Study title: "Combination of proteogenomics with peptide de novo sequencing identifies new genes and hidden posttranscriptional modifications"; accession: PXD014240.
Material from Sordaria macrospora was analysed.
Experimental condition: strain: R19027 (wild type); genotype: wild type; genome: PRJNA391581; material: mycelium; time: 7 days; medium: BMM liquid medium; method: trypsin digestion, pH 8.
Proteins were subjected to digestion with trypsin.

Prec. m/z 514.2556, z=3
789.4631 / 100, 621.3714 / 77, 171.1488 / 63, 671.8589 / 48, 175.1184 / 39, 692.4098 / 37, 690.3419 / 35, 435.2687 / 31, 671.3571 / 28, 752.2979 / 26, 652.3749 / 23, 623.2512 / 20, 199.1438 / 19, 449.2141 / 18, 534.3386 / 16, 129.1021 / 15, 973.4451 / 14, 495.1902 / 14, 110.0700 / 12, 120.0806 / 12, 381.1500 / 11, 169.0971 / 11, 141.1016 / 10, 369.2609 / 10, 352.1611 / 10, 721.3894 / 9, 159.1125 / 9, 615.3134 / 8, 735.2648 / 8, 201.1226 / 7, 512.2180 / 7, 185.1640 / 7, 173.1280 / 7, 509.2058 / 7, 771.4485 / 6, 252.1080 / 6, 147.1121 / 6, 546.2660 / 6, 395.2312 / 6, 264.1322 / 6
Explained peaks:
m/z 175.1184: y1
m/z 435.2687: y3
m/z 534.3386: y4
m/z 621.3714: y5
m/z 692.4098: y6
m/z 789.4631: y7
m/z 395.2312: y7^2
m/z 381.1500: b3
m/z 495.1902: b4
m/z 623.2512: b5
m/z 752.2979: b6
m/z 771.4485: y7-18
m/z 735.2648: b6-17
m/z 141.1016: internal PA-28
m/z 169.0971: internal PA
m/z 252.1080: internal HN
m/z 509.2058: internal HNQE
m/z 110.0700: H immonium
m/z 120.0806: F immonium
Interpretation: DQHNQEPASVFIR
P(correct): 0.99
Alternative assignments: none close
Elemental formula: C66H101N21O22
Calculated monoisotopic mass: 1539.7430 Da
Precursor error: +1.3 ppm
Explained intensity: 56%
Protein: guanosine-diphosphatase (SMACR_02571, A0A8S8ZS18)
Protein positions: 27-39
Precursor neutral mass: 1539.745 Da